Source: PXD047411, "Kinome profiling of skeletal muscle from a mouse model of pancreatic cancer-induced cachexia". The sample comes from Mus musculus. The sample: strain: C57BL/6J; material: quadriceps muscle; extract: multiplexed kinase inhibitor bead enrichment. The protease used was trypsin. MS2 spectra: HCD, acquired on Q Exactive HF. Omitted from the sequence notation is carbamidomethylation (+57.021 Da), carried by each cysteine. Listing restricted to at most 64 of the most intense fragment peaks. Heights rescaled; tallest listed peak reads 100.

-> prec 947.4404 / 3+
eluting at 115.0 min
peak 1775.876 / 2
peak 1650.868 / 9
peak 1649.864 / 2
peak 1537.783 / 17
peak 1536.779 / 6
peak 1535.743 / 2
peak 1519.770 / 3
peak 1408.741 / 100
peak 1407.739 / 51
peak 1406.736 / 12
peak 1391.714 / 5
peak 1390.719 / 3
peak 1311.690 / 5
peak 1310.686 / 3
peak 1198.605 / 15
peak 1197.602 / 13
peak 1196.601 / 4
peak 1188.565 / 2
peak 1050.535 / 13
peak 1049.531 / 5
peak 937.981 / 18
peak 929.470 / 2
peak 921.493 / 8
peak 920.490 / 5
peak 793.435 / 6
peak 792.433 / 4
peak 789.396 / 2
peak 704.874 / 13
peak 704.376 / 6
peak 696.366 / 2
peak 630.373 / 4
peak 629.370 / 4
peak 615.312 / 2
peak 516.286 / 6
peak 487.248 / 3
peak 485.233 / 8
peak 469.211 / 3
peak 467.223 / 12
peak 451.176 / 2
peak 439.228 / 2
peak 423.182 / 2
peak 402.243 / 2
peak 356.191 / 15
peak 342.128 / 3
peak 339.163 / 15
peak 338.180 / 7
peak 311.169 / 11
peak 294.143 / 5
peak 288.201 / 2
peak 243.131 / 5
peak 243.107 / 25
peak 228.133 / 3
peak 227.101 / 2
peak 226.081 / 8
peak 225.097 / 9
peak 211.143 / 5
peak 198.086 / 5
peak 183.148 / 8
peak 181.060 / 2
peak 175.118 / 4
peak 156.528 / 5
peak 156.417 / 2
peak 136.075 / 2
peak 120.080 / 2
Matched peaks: 789.396 -> y7 | 1188.565 -> y11 | 1535.743 -> y14 +PSY | 226.081 -> b2-H2O | 339.163 -> b3-H2O | 120.080 -> immonium F | 136.075 -> immonium Y
Peptide candidates:
- QDLPSYLFPEDPSYDANVIDDEAVK [uncertain]
Neutral mass: 2839.299 Da
Probably mixed in: QNLEPLFEQYINNLR, charge 2, m/z 945.98; its peaks: 175.118 -> y1 | 243.107 -> b2 | 288.201 -> y2 | 356.191 -> b3 | 402.243 -> y3 | 485.233 -> b4 | 516.286 -> y4 | 629.370 -> y5 | 792.433 -> y6 | 920.490 -> y7 | 1049.531 -> y8 | 1196.601 -> y9 | 1406.736 -> y11